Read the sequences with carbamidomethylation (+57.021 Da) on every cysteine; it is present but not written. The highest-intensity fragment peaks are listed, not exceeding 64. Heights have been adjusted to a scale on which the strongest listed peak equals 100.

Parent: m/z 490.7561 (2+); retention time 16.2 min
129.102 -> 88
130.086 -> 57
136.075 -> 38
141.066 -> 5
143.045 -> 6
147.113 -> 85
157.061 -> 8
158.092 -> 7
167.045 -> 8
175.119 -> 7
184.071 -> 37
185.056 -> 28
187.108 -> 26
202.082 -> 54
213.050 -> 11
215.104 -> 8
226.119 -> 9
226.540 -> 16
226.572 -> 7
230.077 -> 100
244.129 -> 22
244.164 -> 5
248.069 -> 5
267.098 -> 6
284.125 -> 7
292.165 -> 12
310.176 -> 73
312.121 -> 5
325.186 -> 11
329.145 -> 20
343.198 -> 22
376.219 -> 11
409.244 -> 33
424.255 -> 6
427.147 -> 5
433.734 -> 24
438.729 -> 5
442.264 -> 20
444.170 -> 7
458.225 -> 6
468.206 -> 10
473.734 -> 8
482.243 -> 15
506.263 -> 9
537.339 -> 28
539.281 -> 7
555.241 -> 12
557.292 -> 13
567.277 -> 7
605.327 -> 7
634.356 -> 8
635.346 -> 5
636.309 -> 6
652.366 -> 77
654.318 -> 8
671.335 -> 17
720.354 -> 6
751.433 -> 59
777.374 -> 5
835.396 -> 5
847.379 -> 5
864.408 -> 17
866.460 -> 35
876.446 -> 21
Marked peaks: 129.10 y1-H2O, 130.09 y1-NH3, 136.08 Y immonium, 147.11 y1, 187.11 internal-DV-CO, 202.08 a2, 213.05 b2-NH3, 215.10 internal-DV, 230.08 b2, 244.13 internal-DK, 292.17 y2-H2O, 310.18 y2, 312.12 b3-NH3, 329.15 b3, 343.20 internal-VDK, 376.22 y6²⁺, 409.24 y3, 427.15 b4-NH3, 433.73 y7²⁺, 442.26 internal-VDKV, 444.17 b4, 458.23 internal-DVDK, 482.24 prec-NH3²⁺, 506.26 internal-DKVY, 537.34 y4, 555.24 b5-NH3, 634.36 y5-H2O, 652.37 y5, 671.34 b6, 751.43 y6, 866.46 y7
Proposed sequence: NDVDKVYK
How sure: 99%
Modified residues: none | Elemental formula: C43H69N11O15 | Theoretical neutral mass: 979.4975 Da | Share of listed intensity explained: 76% | Cleavages seen: 7 of 7 | From protein: Hydrogenase, Fe-only (Ferpe_0862, H9UBT3) | Position in protein: 206-213 | Order not shown by the fragments: none

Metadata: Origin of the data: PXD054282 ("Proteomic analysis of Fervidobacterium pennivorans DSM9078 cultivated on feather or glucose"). The analysed material came from Fervidobacterium pennivorans DSM 9078. Experimental condition: strain: DSM 9078; genome: CP003260. Cleavage enzyme: trypsin. Source instrument: Orbitrap Exploris 480.